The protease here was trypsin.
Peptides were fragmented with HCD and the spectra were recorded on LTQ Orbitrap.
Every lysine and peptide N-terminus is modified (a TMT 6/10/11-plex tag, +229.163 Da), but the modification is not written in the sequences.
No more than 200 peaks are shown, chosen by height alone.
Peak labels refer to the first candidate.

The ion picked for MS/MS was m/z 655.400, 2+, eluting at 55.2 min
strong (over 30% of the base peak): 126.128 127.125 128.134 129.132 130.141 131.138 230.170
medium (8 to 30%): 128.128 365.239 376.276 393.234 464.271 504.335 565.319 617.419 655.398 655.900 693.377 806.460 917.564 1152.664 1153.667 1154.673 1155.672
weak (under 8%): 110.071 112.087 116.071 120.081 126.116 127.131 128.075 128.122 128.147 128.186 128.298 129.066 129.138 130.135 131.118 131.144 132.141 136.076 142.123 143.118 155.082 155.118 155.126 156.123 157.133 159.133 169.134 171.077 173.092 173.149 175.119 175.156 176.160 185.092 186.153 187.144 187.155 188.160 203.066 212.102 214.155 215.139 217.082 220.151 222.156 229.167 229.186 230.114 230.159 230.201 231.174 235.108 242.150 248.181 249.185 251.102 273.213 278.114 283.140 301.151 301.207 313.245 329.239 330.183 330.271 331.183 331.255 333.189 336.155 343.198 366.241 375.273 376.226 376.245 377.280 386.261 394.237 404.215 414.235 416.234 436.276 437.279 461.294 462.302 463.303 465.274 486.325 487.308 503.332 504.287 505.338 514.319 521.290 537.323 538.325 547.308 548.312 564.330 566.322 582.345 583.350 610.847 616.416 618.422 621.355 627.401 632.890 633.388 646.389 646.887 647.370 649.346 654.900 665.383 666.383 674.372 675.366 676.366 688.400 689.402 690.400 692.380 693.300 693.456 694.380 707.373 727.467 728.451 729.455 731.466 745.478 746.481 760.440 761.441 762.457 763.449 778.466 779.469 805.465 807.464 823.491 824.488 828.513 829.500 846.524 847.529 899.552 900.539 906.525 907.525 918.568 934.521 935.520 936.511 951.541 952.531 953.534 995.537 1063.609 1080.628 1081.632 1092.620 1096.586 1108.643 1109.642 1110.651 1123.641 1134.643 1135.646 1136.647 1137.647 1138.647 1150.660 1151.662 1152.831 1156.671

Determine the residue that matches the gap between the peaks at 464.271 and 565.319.
Peak-to-peak difference 101.048; matches threonine (T), residue mass 101.048.

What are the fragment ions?
| m/z | ion |
|---|---|
| 376.276 | y1 |
| 504.335 | y2 |
| 617.419 | y3 |
| 745.478 | y4 |
| 846.524 | y5 |
| 917.564 | y6 |
| 393.234 | b1 |
| 464.271 | b2 |
| 565.319 | b3 |
| 693.377 | b4 |
| 806.460 | b5 |
| 934.521 | b6 |
| 486.325 | y2-H2O |
| 487.308 | y2-NH3 |
| 727.467 | y4-H2O |
| 728.451 | y4-NH3 |
| 828.513 | y5-H2O |
| 829.500 | y5-NH3 |
| 899.552 | y6-H2O |
| 900.539 | y6-NH3 |
| 547.308 | b3-H2O |
| 675.366 | b4-H2O |
| 365.239 | a1 |
| 436.276 | a2 |
| 537.323 | a3 |
| 665.383 | a4 |
| 778.466 | a5 |
| 906.525 | a6 |
| 646.389 | precursor-H2O++ |
| 646.887 | precursor-NH3++ |
| 655.398 | precursor++ |
| 155.082 | int. AT-H2O |
| 173.092 | int. AT |
| 212.102 | int. TQ-H2O |
| 214.155 | int. QL-CO |
| 230.114 | int. TQ |
| 242.150 | int. QL |
| 283.140 | int. ATQ-H2O |
| 301.151 | int. ATQ |
| 343.198 | int. TQL |
| 414.235 | int. ATQL |
| 136.076 | Y immonium |
| 230.170 | tag ion |
| 126.116 | tag reporter |
| 126.128 | tag reporter |
| 127.125 | tag reporter |
| 127.131 | tag reporter |
| 128.122 | tag reporter |
| 128.128 | tag reporter |
| 128.134 | tag reporter |
| 129.132 | tag reporter |
| 129.138 | tag reporter |
| 130.135 | tag reporter |
| 130.141 | tag reporter |
| 131.138 | tag reporter |
| 131.144 | tag reporter |
| 132.141 | tag reporter isotope |
| 231.174 | tag ion isotope |
| 366.241 | a1 isotope |
| 377.280 | y1 isotope |
| 394.237 | b1 isotope |
| 437.279 | a2 isotope |
| 465.274 | b2 isotope |
| 505.338 | y2 isotope |
| 538.325 | a3 isotope |
| 548.312 | b3-H2O isotope |
| 566.322 | b3 isotope |
| 618.422 | y3 isotope |
| 655.900 | precursor++ isotope |
| 666.383 | a4 isotope |
| 676.366 | b4-H2O isotope |
| 694.380 | b4 isotope |
| 729.455 | y4-NH3 isotope |
| 746.481 | y4 isotope |
| 779.469 | a5 isotope |
| 807.464 | b5 isotope |
| 847.529 | y5 isotope |
| 907.525 | a6 isotope |
| 918.568 | y6 isotope |
| 935.520 | b6 isotope |

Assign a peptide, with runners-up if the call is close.
YATQLQK - 0.99

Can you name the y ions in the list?
y1, y2, y3, y4, y5 and y6.